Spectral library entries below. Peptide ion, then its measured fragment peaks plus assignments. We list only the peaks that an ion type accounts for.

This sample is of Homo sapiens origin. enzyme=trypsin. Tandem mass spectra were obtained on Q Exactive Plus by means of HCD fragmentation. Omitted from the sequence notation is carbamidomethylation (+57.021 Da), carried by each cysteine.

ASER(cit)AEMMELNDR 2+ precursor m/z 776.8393
102.055	0.21 immonium E
131.081	0.06 a2
141.066	0.15 b2-H2O
158.092	0.04 y1-NH3
159.076	0.13 b2
175.119	0.37 y1
189.086	0.04 int SE-CO
199.071	0.11 int SE-H2O
201.087	0.09 int AE
217.081	0.08 int SE
261.089	0.03 int EM
269.124	0.12 int ER(cit)-H2O
270.108	0.32 b3-H2O
287.134	0.10 int ER(cit)
288.118	0.08 b3
290.146	0.08 y2
332.126	0.04 int AEM
387.161	0.05 y3-NH3
404.189	0.17 y3
428.177	0.12 b4-NH3
445.200	0.03 b4
454.190	0.03 b8++
499.213	0.07 b5-NH3
517.273	0.30 y4
628.256	0.03 b6-NH3
646.315	0.37 y5
908.395	0.65 y7
1019.419	0.08 y8-H2O
1037.437	0.74 y8
1108.475	1.00 y9
1248.538	0.13 y10-NH3
Est. probability: 90%

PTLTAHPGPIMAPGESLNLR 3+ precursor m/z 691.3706
102.055	0.06 immonium E
104.053	0.10 immonium M
110.071	0.17 immonium H
155.081	0.11 int PG
171.112	0.21 a2
175.119	0.11 y1
181.097	0.12 b2-H2O
199.107	0.17 b2
201.123	0.10 int SL
284.124	0.06 int PGE
294.181	0.06 b3-H2O
310.151	0.04 int TAH
341.218	0.04 int LNL
365.219	0.09 int PGPI
388.208	0.15 b8++
423.234	0.05 int LTAH
443.243	0.52 y8++
484.276	0.07 b5
493.276	0.26 b10++
496.255	0.05 int PGPIM
558.795	0.07 b11++
567.297	0.05 int PGPIMA
593.341	0.12 a6
602.362	0.17 y5
621.336	0.26 b6
726.389	0.06 y14++
731.403	0.09 y6
775.408	0.07 b8
788.426	0.33 y7
885.477	1.00 y8
937.504	0.07 y18++
956.513	0.26 y9
985.547	0.12 b10
988.014	0.10 y19++
1087.561	0.16 y10
1116.582	0.10 b11
1187.621	0.13 b12
1451.762	0.15 y14
Est. probability: 99%

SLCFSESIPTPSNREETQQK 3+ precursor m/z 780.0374
101.072	0.04 immonium Q
120.081	0.19 immonium F
129.102	0.09 y1-H2O
133.043	0.57 immonium C(cam)
147.113	0.16 y1
173.129	0.58 a2
201.123	0.17 b2
217.081	0.06 int SE
257.160	0.05 y2-H2O
275.169	0.05 y2
280.111	0.23 int CF-CO
308.106	0.07 int CF
343.142	0.04 b3-H2O
361.154	0.20 b3
451.183	0.06 int FSES
608.799	0.35 y10++
699.337	0.08 y12-NH3++
707.849	1.00 y12++
764.389	0.05 y13++
807.905	0.22 y14++
872.426	0.16 y15++
906.943	0.05 y16-H2O++
915.949	0.35 y16++
989.479	0.26 y17++
1069.489	0.07 y18++
1216.599	0.07 y10
1414.678	0.40 y12
Est. probability: 99%

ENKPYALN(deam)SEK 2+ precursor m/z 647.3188
102.055	0.07 a1
129.102	1.00 y1-H2O
130.086	0.09 y1-NH3
136.076	0.02 immonium Y
147.113	0.18 y1
226.082	0.07 b2-H2O
243.145	0.05 int NK
244.094	0.03 b2
258.144	0.05 y2-H2O
261.123	0.05 int PY
276.155	0.03 y2
332.159	0.09 int PYA
354.176	0.02 b3-H2O
363.187	0.19 y3
445.242	0.02 int PYAL
461.731	0.08 y8++
478.214	0.28 y4
517.259	0.07 y9-NH3++
525.774	0.06 y9++
591.295	0.13 y5
614.291	0.02 b5-H2O
638.312	0.19 precursor-H2O++
662.336	0.13 y6
825.393	0.08 y7
904.437	0.10 y8-H2O
922.450	0.67 y8
Est. probability: 99%

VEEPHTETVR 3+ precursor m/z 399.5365
102.055	0.22 immonium E
110.072	1.00 immonium H
112.087	0.06 immonium R-NH3
158.092	0.07 y1-NH3
175.119	0.56 y1
201.123	0.46 a2
207.124	0.12 int PH-CO
213.086	0.06 int TE-H2O
229.118	0.27 b2
231.097	0.24 int TE
235.119	0.53 int PH
274.184	0.06 y2
362.691	0.54 y6-H2O++
371.696	0.88 y6++
375.234	0.07 y3
411.217	0.26 y7-H2O++
420.221	0.62 y7++
475.739	0.39 y8-H2O++
504.277	0.24 y4
540.258	0.31 y9-H2O++
549.268	0.08 y9++
605.325	0.73 y5
742.381	0.29 y6
839.430	0.27 y7
Est. probability: 99%